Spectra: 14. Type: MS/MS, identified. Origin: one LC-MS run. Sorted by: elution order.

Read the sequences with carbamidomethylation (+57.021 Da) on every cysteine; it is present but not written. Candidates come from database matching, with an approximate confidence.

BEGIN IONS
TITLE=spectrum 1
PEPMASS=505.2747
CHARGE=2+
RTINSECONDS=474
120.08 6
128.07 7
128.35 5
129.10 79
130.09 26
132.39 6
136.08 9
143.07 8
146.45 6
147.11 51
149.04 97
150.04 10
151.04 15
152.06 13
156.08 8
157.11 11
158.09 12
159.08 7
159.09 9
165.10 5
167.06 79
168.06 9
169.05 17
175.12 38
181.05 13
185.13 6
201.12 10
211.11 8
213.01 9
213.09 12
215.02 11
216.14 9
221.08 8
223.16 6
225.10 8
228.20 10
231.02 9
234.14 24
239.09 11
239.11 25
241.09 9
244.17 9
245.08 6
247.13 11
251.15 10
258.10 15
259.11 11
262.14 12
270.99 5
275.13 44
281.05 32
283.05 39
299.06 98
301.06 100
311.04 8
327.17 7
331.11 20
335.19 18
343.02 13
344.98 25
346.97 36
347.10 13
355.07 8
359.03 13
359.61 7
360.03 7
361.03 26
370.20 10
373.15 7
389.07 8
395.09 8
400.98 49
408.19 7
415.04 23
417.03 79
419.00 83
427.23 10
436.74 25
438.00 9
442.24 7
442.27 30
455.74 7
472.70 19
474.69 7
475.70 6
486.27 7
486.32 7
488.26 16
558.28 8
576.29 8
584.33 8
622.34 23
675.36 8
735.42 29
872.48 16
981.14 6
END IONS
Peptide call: HHLSTVTSK (confidence 99%)
Explained peaks: 129.10 -> y1-18; 130.09 -> y1-17; 147.11 -> y1; 216.14 -> y2-18; 234.14 -> y2; 247.13 -> a2; 275.13 -> b2; 335.19 -> y3; 370.20 -> b3-18; 436.74 -> y8^2; 558.28 -> b5-18; 576.29 -> b5; 622.34 -> y6; 675.36 -> b6; 735.42 -> y7; 872.48 -> y8

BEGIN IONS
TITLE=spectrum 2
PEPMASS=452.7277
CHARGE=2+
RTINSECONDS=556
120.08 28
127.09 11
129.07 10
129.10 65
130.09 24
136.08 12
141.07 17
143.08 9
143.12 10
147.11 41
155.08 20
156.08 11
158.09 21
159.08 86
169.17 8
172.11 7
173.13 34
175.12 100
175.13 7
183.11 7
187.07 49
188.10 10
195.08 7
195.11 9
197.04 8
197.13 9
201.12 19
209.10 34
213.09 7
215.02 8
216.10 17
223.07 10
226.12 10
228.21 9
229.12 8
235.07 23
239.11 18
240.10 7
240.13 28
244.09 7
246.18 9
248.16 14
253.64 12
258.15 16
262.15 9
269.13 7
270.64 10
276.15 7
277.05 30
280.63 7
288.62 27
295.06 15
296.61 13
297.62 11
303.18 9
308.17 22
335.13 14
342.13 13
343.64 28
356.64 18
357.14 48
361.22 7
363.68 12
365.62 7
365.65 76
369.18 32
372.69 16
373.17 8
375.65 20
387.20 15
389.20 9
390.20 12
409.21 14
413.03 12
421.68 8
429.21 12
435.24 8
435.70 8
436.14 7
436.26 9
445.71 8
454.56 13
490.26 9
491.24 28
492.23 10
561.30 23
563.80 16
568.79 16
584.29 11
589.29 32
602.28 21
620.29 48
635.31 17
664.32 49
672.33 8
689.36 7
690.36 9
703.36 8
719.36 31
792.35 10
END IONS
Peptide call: NTQAEVSR (confidence 90%)
Explained peaks: 158.09 -> y1-17; 175.12 -> y1; 188.10 -> a2; 216.10 -> b2; 262.15 -> y2; 361.22 -> y3; 387.20 -> y7-17^2; 490.26 -> y4; 561.30 -> y5; 672.33 -> y6-17; 689.36 -> y6

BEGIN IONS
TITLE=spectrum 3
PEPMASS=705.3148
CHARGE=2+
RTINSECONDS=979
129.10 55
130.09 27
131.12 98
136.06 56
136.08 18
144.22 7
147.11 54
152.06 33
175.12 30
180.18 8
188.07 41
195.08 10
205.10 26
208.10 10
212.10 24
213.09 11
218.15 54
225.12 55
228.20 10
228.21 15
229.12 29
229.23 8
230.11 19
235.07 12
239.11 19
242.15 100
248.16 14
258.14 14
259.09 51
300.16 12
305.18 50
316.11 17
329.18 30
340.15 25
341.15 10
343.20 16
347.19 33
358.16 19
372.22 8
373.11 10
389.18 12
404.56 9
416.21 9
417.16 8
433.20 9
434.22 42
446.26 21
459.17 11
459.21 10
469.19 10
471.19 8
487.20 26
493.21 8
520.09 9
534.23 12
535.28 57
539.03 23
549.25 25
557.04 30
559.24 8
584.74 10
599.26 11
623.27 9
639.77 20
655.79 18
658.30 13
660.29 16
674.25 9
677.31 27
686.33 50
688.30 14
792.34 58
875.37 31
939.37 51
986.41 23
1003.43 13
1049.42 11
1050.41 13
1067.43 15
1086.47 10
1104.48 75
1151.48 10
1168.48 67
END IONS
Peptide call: LQTQM(+15.99)DQDEGTK (confidence 99%)
Explained peaks: 129.10 -> y1-18; 130.09 -> y1-17; 147.11 -> y1; 225.12 -> b2-17; 242.15 -> b2; 248.16 -> y2; 305.18 -> y3; 343.20 -> b3; 416.21 -> y4-18; 434.22 -> y4; 549.25 -> y5; 584.74 -> y10^2; 639.77 -> y11-18^2; 660.29 -> y6-17; 677.31 -> y6; 792.34 -> y7; 875.37 -> y8-64; 939.37 -> y8; 1003.43 -> y9-64; 1049.42 -> y9-18; 1050.41 -> y9-17; 1067.43 -> y9; 1104.48 -> y10-64; 1168.48 -> y10

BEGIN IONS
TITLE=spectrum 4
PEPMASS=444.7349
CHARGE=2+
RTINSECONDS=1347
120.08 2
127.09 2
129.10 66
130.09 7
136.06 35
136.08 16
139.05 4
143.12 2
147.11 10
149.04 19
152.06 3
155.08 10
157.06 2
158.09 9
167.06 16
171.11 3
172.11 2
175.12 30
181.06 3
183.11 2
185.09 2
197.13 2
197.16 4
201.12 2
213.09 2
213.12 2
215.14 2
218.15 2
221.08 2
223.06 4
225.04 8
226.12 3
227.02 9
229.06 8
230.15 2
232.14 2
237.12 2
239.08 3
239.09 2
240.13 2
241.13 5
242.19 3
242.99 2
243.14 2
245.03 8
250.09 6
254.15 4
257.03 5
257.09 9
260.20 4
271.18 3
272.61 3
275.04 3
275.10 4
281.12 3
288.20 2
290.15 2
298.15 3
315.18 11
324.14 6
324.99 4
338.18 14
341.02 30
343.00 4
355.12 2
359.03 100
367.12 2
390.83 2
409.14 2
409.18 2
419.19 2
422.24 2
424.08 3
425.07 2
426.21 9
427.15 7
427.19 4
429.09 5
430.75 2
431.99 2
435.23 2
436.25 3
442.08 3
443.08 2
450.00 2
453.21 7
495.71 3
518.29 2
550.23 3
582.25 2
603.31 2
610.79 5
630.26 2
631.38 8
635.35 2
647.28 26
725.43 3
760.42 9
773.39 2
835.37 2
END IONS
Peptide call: KIPMEDR (confidence 90%)
Explained peaks: 158.09 -> y1-17; 175.12 -> y1; 242.19 -> b2; 290.15 -> y2; 324.14 -> y5^2; 419.19 -> y3; 550.23 -> y4; 630.26 -> y5-17; 647.28 -> y5

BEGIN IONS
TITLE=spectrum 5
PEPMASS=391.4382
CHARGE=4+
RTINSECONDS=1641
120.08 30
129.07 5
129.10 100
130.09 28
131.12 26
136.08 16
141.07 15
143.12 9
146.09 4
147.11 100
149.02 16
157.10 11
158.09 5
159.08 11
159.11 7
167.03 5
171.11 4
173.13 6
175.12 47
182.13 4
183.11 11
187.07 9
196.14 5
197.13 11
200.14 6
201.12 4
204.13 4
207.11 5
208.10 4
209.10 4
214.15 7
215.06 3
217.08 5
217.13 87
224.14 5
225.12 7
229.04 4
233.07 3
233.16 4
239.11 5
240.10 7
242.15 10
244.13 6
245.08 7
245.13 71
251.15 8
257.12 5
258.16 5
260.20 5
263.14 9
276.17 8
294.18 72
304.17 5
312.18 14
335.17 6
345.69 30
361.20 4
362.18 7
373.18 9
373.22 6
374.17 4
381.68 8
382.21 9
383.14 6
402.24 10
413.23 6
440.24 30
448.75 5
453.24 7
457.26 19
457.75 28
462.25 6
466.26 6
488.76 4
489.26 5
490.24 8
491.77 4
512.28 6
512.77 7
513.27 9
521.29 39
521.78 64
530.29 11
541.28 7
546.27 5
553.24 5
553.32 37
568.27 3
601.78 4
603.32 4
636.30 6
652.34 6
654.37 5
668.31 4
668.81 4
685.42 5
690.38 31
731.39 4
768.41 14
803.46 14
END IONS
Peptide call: GVADEDAHNIQTHR (confidence 99%)
Explained peaks: 129.10 -> a2; 157.10 -> b2; 158.09 -> y1-17; 175.12 -> y1; 200.14 -> a3; 312.18 -> y2; 413.23 -> y3; 453.24 -> y7^2; 488.76 -> y8^2; 541.28 -> y4; 546.27 -> y9^2; 601.78 -> y10-18^2; 654.37 -> y5; 668.31 -> y11^2; 668.81 -> y11^2 M+1; 768.41 -> y6
Probably co-isolated: LQQLHLQHR [z=3] - 242.15 -> b2; 440.24 -> y3; 553.32 -> y4; 690.38 -> y5; 803.46 -> y6

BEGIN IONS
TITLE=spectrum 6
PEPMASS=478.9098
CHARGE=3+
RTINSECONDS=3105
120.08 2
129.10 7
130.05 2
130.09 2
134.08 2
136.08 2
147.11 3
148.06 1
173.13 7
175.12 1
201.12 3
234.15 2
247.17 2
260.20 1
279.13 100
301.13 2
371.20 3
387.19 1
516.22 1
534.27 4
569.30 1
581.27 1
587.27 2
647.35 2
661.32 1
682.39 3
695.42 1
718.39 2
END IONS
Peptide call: LDNDKEM(+15.99)LEALK (confidence 90%)
Explained peaks: 129.10 -> y1-18; 130.09 -> y1-17; 147.11 -> y1; 201.12 -> a2; 260.20 -> y2; 661.32 -> y11^2

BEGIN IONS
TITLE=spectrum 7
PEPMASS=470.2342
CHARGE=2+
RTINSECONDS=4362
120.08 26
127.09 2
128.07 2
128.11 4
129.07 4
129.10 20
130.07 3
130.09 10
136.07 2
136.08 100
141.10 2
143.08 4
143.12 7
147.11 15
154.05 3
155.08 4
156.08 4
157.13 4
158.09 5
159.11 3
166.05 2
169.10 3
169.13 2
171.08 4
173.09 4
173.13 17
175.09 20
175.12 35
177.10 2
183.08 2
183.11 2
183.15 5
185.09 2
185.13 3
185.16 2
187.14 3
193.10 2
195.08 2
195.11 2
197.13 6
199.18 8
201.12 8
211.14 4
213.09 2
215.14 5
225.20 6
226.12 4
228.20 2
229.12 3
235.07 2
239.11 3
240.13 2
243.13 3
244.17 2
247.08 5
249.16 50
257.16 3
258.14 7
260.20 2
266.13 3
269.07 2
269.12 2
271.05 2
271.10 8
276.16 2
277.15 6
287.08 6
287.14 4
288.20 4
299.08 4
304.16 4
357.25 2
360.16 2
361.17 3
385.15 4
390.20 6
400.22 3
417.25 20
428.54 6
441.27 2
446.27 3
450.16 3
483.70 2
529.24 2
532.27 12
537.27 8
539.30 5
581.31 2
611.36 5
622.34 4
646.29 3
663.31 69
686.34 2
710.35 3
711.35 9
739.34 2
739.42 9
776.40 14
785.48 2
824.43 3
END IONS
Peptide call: YIMDLER (confidence 99%)
Explained peaks: 136.08 -> Y immonium; 158.09 -> y1-17; 175.12 -> y1; 201.12 -> int(DL-28); 215.14 -> int(LE-28); 229.12 -> int(DL); 243.13 -> int(LE); 247.08 -> int(MD); 249.16 -> a2; 277.15 -> b2; 287.14 -> y2-17; 304.16 -> y2; 360.16 -> int(IMD); 400.22 -> y3-17; 417.25 -> y3; 532.27 -> y4; 646.29 -> y5-17; 663.31 -> y5; 776.40 -> y6

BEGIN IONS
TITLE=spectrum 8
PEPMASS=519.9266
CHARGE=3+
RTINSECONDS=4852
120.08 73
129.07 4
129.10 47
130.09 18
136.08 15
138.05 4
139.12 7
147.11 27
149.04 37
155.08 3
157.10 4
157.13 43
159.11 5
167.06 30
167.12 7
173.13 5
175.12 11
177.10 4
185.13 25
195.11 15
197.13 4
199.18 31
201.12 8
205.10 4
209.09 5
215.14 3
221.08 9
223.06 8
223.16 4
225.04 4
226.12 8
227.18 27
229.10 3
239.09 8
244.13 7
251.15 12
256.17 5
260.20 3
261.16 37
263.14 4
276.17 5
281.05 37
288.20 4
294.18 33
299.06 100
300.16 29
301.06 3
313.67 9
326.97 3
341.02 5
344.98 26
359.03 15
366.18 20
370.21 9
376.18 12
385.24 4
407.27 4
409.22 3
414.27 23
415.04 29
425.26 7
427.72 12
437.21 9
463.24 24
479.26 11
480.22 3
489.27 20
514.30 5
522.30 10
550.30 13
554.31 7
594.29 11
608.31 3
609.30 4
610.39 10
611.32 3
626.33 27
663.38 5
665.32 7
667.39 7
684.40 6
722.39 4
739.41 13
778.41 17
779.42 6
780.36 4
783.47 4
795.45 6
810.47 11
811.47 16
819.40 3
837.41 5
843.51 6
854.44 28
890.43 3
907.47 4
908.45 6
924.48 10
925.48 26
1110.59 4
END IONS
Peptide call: FGDQSVEQIEHLR (confidence 90%)
Explained peaks: 120.08 -> F immonium; 175.12 -> y1; 177.10 -> a2; 205.10 -> b2; 288.20 -> y2; 425.26 -> y3; 554.31 -> y4; 667.39 -> y5; 795.45 -> y6; 907.47 -> y7-17; 924.48 -> y7; 1110.59 -> y9

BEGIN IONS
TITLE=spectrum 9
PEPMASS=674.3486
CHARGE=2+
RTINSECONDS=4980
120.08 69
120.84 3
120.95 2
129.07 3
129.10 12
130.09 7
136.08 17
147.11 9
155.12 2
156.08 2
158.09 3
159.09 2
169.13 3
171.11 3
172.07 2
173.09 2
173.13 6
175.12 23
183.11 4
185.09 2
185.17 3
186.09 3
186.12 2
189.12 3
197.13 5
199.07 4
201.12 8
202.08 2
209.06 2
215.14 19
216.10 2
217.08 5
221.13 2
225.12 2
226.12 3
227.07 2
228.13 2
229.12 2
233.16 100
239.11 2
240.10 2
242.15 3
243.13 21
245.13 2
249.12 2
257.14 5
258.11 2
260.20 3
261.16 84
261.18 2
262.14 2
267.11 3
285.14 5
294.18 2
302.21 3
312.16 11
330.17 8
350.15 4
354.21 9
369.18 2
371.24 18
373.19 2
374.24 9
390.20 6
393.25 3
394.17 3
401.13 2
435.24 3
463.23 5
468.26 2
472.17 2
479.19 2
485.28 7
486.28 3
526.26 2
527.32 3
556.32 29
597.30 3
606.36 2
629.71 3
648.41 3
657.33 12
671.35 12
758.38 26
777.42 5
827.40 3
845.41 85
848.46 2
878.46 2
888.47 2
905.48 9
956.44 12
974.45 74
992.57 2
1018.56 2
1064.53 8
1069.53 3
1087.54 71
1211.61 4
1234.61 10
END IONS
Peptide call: LFLESSDANPVR (confidence 99%)
Explained peaks: 120.08 -> F immonium; 158.09 -> y1-17; 169.13 -> int(PV-28); 175.12 -> y1; 186.09 -> int(AN); 197.13 -> int(PV); 199.07 -> int(ES-18); 215.14 -> int(LE-28); 217.08 -> int(ES); 225.12 -> int(LE-18); 233.16 -> a2; 243.13 -> int(LE); 261.16 -> b2; 312.16 -> int(LES-18); 330.17 -> int(LES); 354.21 -> y3-17; 371.24 -> y3; 374.24 -> b3; 390.20 -> int(FLE); 468.26 -> y4-17; 485.28 -> y4; 556.32 -> y5; 671.35 -> y6; 758.38 -> y7; 827.40 -> y8-18; 845.41 -> y8; 956.44 -> y9-18; 974.45 -> y9; 1069.53 -> y10-18; 1087.54 -> y10; 1234.61 -> y11

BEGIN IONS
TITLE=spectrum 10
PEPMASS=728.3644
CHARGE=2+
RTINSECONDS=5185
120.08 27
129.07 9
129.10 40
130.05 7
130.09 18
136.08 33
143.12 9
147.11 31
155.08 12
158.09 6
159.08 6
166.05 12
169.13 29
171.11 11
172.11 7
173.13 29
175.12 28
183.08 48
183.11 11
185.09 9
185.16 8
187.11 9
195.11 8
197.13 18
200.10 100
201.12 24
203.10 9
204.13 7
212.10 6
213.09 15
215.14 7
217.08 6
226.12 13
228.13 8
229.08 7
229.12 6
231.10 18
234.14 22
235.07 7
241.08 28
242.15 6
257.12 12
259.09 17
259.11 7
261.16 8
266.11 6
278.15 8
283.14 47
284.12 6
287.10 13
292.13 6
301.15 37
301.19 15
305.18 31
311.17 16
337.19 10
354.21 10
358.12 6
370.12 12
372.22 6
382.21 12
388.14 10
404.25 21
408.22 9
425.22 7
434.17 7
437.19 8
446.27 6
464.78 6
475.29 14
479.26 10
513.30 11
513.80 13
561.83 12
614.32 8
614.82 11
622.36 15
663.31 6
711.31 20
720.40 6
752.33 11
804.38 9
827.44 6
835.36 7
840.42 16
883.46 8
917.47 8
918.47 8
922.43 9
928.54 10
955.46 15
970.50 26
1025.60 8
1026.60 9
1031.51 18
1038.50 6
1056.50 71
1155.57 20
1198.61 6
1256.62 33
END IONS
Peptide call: AQTVTDSMFAVASK (confidence 99%)
Explained peaks: 120.08 -> F immonium; 129.10 -> y1-18; 130.09 -> y1-17; 147.11 -> y1; 172.11 -> a2; 183.08 -> b2-17; 200.10 -> b2; 234.14 -> y2; 242.15 -> int(AVA); 283.14 -> b3-18; 284.12 -> b3-17; 301.15 -> b3; 305.18 -> y3; 382.21 -> b4-18; 404.25 -> y4; 437.19 -> int(SMFA); 475.29 -> y5; 622.36 -> y6; 840.42 -> y8; 955.46 -> y9; 1038.50 -> y10-18; 1056.50 -> y10; 1155.57 -> y11; 1256.62 -> y12

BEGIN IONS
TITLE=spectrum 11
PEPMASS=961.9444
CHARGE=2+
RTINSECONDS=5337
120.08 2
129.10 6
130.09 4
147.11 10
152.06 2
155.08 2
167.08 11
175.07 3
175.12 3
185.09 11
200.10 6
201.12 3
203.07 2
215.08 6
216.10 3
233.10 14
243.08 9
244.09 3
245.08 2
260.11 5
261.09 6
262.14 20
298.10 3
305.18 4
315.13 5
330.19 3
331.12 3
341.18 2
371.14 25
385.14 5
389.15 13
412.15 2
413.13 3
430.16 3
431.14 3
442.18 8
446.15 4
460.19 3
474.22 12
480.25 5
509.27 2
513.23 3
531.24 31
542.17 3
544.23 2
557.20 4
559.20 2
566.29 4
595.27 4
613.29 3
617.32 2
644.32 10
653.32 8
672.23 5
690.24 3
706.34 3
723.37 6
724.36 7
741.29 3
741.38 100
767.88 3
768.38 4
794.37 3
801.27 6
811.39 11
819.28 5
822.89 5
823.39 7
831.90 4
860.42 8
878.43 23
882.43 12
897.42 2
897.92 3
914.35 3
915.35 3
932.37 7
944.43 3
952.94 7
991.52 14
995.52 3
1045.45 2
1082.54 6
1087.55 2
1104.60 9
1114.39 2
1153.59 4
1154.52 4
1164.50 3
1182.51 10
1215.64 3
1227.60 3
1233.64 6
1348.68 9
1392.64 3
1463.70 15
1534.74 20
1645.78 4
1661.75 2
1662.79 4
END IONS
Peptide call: EMQADDELLHPLGPDDK (confidence 99%)
Explained peaks: 129.10 -> y1-18; 130.09 -> y1-17; 147.11 -> y1; 155.08 -> int(GP); 200.10 -> int(QA); 233.10 -> a2; 243.08 -> b2-18; 245.08 -> int(DE); 260.11 -> int(MQ); 261.09 -> b2; 262.14 -> y2; 315.13 -> int(QAD); 371.14 -> b3-18; 385.14 -> int(GPDD); 389.15 -> b3; 430.16 -> int(QADD); 431.14 -> int(ADDE); 442.18 -> b4-18; 460.19 -> b4; 474.22 -> y4; 480.25 -> int(PLGPD); 513.23 -> y5-18; 531.24 -> y5; 557.20 -> b5-18; 595.27 -> int(PLGPDD); 617.32 -> y11^2; 644.32 -> y6; 672.23 -> b6-18; 690.24 -> b6; 723.37 -> y7-18; 741.38 -> y7; 767.88 -> y14^2; 768.38 -> y14^2 M+1; 801.27 -> b7-18; 819.28 -> b7; 822.89 -> y15-18^2; 823.39 -> y15-17^2; 831.90 -> y15^2; 860.42 -> y8-18; 878.43 -> y8; 897.42 -> y16^2; 914.35 -> b8-18; 915.35 -> b8-18 M+1; 932.37 -> b8; 952.94 -> precursor-18^2; 991.52 -> y9; 1045.45 -> b9; 1104.60 -> y10; 1154.52 -> a10; 1164.50 -> b10-18; 1182.51 -> b10; 1215.64 -> y11-18; 1233.64 -> y11; 1348.68 -> y12; 1392.64 -> b12; 1463.70 -> y13; 1534.74 -> y14; 1645.78 -> y15-17; 1661.75 -> b15; 1662.79 -> y15
Probably co-isolated: DSQDASAEQSDHDDEVASLASASGGFGTK [z=3] - 203.07 -> b2; 305.18 -> y3; 331.12 -> b3; 446.15 -> b4; 509.27 -> y5; 566.29 -> y6; 653.32 -> y7; 724.36 -> y8; 811.39 -> y9; 882.43 -> y10; 995.52 -> y11; 1082.54 -> y12; 1153.59 -> y13

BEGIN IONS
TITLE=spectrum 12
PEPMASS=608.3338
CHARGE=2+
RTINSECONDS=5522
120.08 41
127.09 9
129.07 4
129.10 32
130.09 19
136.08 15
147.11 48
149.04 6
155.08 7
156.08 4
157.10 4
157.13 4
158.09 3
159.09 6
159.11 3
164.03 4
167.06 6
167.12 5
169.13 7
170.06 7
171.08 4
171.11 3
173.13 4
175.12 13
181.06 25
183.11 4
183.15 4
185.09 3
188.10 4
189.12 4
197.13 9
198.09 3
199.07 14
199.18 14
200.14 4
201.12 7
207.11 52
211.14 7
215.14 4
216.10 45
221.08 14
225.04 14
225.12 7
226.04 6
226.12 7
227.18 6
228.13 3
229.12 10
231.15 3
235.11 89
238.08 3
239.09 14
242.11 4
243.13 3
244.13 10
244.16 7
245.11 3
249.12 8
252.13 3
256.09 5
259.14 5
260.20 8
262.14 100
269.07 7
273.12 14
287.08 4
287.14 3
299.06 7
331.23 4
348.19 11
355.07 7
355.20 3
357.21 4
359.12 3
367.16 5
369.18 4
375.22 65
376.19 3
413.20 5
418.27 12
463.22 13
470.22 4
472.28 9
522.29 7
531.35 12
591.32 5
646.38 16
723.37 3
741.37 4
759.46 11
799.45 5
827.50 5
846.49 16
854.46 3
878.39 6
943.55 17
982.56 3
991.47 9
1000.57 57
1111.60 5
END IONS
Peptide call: SQGPSLDLSALK (confidence 99%)
Explained peaks: 129.10 -> y1-18; 130.09 -> y1-17; 147.11 -> y1; 188.10 -> a2; 198.09 -> b2-18; 199.07 -> b2-17; 216.10 -> b2; 242.11 -> int(GPS); 256.09 -> b3-17; 260.20 -> y2; 273.12 -> b3; 331.23 -> y3; 355.20 -> int(GPSL); 413.20 -> int(PSLD); 418.27 -> y4; 472.28 -> y9^2; 531.35 -> y5; 646.38 -> y6; 759.46 -> y7; 846.49 -> y8; 943.55 -> y9; 982.56 -> y10-18; 1000.57 -> y10; 1111.60 -> y11-17

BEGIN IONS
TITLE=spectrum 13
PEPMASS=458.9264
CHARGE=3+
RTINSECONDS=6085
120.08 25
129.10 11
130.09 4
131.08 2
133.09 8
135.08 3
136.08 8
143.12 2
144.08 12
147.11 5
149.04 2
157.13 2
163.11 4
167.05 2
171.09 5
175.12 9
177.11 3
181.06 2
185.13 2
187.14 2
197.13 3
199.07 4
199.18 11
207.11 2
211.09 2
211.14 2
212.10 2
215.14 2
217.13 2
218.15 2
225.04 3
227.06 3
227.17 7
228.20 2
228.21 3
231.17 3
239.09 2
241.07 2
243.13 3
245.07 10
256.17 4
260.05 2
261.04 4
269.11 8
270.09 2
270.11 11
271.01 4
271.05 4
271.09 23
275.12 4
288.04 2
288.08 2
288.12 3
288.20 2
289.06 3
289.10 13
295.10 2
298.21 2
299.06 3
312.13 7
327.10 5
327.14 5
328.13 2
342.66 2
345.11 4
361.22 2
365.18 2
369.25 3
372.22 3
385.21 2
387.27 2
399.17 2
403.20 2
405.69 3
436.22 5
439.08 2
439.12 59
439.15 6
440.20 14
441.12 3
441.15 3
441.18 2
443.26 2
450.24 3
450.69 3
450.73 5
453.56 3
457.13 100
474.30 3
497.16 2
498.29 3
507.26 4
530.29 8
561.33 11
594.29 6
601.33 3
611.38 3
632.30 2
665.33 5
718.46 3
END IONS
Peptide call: LLAALEVASAAM(+15.99)AK (confidence 90%)
Explained peaks: 129.10 -> y1-18; 130.09 -> y1-17; 147.11 -> y1; 199.18 -> a2; 218.15 -> y2; 227.17 -> b2; 298.21 -> b3; 365.18 -> y3; 369.25 -> b4; 372.22 -> y4-64; 436.22 -> y4; 443.26 -> y5-64; 507.26 -> y5; 530.29 -> y6-64; 594.29 -> y6; 601.33 -> y7-64; 611.38 -> b6; 665.33 -> y7

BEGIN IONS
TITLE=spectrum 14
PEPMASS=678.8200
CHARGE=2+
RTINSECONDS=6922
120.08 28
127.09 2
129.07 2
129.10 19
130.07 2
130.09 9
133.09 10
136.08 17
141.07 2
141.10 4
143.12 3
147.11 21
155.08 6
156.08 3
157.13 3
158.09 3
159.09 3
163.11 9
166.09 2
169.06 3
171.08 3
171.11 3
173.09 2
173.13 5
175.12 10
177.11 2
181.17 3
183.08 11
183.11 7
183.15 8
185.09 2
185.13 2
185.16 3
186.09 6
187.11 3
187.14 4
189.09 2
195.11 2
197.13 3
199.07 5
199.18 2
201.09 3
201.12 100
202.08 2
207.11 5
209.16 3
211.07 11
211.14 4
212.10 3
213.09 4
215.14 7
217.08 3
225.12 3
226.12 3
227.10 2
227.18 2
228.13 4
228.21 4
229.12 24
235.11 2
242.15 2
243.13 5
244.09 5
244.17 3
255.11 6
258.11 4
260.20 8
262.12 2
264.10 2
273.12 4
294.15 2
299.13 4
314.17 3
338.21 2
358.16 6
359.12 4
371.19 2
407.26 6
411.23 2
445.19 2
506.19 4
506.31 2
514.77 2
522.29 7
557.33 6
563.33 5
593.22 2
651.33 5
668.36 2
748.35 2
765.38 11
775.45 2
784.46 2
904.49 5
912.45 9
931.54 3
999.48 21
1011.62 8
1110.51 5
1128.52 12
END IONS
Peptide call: DLESFNEDFLK (confidence 99%)
Explained peaks: 120.08 -> F immonium; 129.10 -> y1-18; 130.09 -> y1-17; 147.11 -> y1; 189.09 -> int(ES-28); 199.07 -> int(ES-18); 201.12 -> a2; 207.11 -> int(SF-28); 215.14 -> int(LE-28); 217.08 -> int(ES); 225.12 -> int(LE-18); 229.12 -> b2; 235.11 -> int(SF); 243.13 -> int(LE); 244.09 -> int(NE); 260.20 -> y2; 262.12 -> int(FN); 358.16 -> b3; 359.12 -> int(NED); 407.26 -> y3; 445.19 -> b4; 506.19 -> int(FNED); 522.29 -> y4; 651.33 -> y5; 748.35 -> y6-17; 765.38 -> y6; 912.45 -> y7; 999.48 -> y8; 1110.51 -> y9-18; 1128.52 -> y9

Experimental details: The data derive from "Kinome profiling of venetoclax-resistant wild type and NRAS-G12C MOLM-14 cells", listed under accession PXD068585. The sample derives from Homo sapiens. The study asks how acute myeloid leukemia cells become resistant to venetoclax and gilteritinib, with RAS pathway stimulation as the suspected cause. Kinome profiling by multiplexed kinase inhibitor bead enrichment compared MOLM-14 cells with wild type or G12C-mutant NRAS, either treatment-naive or venetoclax resistant. Sample details: strain: MOLM-14; material: cells; genotype: NRAS G12C; extract: multiplexed kinase inhibitor bead enrichment. Digestion protease: trypsin. Fragmentation: HCD; instrument: Q Exactive HF.